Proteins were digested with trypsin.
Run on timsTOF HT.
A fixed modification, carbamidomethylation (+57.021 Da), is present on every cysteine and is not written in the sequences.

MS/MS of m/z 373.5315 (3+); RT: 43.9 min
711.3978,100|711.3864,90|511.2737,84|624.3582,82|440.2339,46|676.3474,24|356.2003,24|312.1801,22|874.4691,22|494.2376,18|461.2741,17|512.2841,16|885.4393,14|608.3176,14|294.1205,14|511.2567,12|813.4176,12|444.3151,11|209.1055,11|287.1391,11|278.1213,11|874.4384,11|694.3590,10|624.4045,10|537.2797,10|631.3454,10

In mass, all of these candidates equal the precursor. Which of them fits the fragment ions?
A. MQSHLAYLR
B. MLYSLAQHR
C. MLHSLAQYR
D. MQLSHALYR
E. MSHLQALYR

(B)

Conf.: 0.99
Peak assignments: 711.3864 = y_6 | 511.2737 = y_4 | 624.3582 = y_5 | 440.2339 = y_3 | 356.2003 = y_6++ | 312.1801 = y_2 | 494.2376 = y_4-NH3 | 608.3176 = b_5 | 874.4384 = y_7 | 694.3590 = y_6-NH3